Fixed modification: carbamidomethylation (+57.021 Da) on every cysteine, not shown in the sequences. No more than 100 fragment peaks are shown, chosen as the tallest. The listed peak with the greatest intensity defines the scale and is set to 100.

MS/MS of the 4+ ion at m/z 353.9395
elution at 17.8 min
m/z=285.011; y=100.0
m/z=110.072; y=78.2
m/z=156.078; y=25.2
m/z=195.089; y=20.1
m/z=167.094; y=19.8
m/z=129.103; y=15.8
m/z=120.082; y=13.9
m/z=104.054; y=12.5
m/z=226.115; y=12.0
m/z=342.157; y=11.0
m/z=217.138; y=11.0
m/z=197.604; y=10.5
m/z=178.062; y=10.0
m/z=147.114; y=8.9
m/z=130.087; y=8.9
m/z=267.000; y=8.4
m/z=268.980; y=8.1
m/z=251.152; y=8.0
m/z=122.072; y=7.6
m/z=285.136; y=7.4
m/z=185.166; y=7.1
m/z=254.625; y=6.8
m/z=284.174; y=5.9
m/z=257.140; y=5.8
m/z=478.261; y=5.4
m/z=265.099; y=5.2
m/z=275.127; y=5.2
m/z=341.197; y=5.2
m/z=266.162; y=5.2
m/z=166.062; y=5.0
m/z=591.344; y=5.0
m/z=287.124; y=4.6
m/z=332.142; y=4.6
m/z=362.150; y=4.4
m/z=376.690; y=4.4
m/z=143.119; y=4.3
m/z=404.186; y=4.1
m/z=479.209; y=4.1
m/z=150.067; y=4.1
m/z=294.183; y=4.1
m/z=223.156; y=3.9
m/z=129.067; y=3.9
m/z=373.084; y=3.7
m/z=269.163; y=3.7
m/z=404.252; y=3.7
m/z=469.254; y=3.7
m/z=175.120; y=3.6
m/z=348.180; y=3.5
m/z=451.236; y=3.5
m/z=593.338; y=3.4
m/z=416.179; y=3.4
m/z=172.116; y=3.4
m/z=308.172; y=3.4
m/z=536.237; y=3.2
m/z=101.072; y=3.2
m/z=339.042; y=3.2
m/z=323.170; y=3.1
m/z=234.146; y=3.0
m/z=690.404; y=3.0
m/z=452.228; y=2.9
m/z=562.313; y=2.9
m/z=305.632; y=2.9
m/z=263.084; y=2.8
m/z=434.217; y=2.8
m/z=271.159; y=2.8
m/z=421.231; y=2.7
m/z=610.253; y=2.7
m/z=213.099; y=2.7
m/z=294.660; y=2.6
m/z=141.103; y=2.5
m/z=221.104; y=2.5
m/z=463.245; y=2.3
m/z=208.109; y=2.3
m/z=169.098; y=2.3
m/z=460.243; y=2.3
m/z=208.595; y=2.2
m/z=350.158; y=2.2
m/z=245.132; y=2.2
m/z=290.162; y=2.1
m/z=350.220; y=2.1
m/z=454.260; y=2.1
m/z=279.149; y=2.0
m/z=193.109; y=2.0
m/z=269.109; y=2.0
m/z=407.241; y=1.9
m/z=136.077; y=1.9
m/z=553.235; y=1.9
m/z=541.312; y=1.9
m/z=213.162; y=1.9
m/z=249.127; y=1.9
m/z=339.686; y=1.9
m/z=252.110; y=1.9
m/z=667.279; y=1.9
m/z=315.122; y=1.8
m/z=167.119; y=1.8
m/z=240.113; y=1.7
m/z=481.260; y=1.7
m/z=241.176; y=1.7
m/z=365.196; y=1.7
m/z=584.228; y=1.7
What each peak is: none made
ID: none found
Neutral mass: 1411.729 Da

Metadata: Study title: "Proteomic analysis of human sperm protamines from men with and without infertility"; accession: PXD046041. The biological material was derived from Homo sapiens. The sample: material: sperm; extract: acid-extracted protamines, gel bands of protamine 1 and 2. Protease for the digest: trypsin. Measurements were performed with Orbitrap Fusion Lumos as the instrument.